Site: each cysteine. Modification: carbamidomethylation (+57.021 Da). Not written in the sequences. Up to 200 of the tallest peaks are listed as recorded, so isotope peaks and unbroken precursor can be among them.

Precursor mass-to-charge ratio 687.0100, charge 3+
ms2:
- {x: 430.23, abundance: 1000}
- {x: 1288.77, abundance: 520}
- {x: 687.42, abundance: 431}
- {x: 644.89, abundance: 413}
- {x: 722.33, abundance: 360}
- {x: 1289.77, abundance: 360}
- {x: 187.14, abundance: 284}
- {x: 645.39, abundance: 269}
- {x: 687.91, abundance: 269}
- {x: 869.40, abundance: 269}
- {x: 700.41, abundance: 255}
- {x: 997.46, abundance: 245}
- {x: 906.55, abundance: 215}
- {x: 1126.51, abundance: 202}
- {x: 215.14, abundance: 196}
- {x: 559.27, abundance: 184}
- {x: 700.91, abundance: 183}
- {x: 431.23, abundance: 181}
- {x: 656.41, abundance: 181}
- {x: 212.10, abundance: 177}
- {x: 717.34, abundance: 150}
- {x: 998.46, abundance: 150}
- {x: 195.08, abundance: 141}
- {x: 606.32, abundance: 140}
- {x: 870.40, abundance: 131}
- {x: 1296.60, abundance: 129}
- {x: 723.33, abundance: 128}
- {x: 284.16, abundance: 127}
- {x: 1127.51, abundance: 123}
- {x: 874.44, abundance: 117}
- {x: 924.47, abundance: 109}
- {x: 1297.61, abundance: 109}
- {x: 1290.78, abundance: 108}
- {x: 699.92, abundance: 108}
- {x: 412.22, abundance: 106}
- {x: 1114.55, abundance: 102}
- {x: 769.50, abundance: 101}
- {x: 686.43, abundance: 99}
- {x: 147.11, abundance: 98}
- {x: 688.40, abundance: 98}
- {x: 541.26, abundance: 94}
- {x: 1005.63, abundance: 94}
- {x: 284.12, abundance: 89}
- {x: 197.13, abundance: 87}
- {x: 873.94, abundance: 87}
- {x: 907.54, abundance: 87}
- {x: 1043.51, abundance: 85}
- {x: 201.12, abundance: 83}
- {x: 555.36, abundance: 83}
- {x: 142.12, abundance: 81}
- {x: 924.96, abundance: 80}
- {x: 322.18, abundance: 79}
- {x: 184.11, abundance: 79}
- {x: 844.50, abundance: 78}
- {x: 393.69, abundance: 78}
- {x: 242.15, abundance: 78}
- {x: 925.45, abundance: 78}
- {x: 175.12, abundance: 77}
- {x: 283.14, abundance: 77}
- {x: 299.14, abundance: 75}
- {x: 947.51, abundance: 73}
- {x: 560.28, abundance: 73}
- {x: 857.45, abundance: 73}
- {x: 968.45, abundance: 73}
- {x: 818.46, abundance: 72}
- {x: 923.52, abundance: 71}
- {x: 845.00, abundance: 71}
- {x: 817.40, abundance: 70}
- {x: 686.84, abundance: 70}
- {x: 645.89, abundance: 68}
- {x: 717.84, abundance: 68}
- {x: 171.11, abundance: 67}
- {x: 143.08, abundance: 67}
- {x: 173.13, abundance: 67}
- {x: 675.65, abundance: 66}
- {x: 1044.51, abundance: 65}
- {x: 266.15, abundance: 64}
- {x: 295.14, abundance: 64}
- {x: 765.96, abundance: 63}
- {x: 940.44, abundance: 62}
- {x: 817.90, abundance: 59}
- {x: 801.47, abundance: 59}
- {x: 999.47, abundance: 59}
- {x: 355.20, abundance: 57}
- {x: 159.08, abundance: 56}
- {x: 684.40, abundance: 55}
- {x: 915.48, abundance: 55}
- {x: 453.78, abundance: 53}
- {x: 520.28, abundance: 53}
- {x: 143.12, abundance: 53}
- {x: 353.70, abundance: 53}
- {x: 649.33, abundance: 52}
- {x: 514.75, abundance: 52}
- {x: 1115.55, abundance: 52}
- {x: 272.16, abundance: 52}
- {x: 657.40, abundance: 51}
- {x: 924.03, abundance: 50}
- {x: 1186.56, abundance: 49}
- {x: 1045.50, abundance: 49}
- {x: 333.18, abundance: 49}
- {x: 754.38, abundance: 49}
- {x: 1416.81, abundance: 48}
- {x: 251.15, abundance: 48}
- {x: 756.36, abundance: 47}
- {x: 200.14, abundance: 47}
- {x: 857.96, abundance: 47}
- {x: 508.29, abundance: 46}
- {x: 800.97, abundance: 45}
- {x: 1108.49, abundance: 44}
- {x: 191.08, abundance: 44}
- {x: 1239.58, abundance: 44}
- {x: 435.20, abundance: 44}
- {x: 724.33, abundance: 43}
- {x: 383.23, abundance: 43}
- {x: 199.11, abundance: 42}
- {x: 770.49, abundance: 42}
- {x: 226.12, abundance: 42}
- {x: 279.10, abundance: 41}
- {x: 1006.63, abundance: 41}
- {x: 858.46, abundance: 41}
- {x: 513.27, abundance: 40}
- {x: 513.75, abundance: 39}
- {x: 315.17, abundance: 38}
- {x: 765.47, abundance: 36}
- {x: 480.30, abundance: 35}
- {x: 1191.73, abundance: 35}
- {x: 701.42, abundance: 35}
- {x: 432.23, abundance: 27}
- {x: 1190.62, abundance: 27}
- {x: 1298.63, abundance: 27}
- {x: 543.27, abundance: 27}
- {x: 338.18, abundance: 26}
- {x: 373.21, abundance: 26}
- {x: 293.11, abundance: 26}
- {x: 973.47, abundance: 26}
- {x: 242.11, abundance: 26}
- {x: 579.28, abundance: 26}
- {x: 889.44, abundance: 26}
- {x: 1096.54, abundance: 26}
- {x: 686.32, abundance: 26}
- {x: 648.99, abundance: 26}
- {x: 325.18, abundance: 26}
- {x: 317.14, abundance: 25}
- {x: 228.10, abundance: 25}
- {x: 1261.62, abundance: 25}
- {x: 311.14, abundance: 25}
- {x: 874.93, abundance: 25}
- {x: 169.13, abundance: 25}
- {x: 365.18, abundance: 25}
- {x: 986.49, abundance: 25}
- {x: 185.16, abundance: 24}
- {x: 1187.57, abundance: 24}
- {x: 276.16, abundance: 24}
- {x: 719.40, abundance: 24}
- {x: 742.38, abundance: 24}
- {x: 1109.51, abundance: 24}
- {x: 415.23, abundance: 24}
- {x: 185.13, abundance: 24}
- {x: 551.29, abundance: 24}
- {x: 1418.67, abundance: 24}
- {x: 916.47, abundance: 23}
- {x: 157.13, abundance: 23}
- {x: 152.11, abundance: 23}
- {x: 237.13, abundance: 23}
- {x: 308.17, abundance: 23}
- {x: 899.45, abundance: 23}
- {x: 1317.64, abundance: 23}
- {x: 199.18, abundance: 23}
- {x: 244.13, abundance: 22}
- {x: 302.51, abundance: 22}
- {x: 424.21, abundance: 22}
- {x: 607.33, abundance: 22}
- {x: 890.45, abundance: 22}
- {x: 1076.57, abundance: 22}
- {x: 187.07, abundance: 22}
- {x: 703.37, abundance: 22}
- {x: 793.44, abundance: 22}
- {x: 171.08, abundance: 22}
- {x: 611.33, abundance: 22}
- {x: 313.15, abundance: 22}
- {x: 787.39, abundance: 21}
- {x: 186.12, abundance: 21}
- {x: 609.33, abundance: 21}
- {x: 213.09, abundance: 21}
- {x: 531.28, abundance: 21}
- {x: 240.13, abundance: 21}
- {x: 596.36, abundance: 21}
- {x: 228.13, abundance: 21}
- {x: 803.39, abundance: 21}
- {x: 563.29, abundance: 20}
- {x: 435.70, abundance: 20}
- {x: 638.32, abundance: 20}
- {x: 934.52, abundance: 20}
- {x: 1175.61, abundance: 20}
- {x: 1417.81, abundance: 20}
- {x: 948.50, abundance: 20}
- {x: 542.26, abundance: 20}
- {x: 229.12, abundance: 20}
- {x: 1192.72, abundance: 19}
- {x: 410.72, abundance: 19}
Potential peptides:
1. NPTLSLHGIEGAFYEPGEK [99%]
Modifications: none; Theoretical neutral mass: 2058.0058 Da; Mass error: +1.1 ppm; Bonds covered: 18 of 18; From protein: Peptidase M20 dimerisation domain-containing protein (A0A7M7HCK2); Protein positions: 315-333; Protein's organism: Nasonia vitripennis; Measured neutral mass: 2058.008 Da; Order not shown by the fragments: none
Fragment ions:
147.11  y1
184.11  a2
195.08  b2-NH3
212.10  b2
276.16  y2
284.12  internal EPG
295.14  b3-H2O
308.17  internal LHG
313.15  b3
315.17  y3-H2O
333.18  y3
338.18  internal SLH
373.21  b7-H2O 2+
410.72  b8 2+
412.22  y4-H2O
430.23  y4
431.23  y4 isotope
432.23  y4 2nd isotope
435.20  y7 2+
435.70  y7 2+ isotope
513.27  b5
541.26  y5-H2O
551.29  b11-H2O 2+
559.27  y5
560.28  y5 isotope
609.33  b6-NH3
648.99  y18 3+
649.33  y18 3+ isotope
717.34  y13 2+
717.84  y13 2+ isotope
722.33  y6
723.33  y6 isotope
817.40  y15 2+
817.90  y15 2+ isotope
869.40  y7
870.40  y7 isotope
873.94  y16 2+
874.44  y16 2+ isotope
874.93  y16 2+ 2nd isotope
924.47  y17 2+
940.44  y8
997.46  y9
998.46  y9 isotope
999.47  y9 2nd isotope
1108.49  y10-H2O
1109.51  y10-H2O isotope
1126.51  y10
1127.51  y10 isotope
1190.62  b12
1239.58  y11
1296.60  y12
1297.61  y12 isotope
Likely also present: LTSASALQPSVVHITGPLIR [z=3] - y1 175.12, b2 215.14, b6 531.28, y5 555.36, y6 656.41, y7 769.50, y8 906.55, y12 1288.77

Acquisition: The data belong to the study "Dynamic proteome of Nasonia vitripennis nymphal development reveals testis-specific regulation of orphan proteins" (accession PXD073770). Source species: Nasonia vitripennis. The sample was digested using trypsin. Tandem mass spectra were obtained on Q Exactive HF.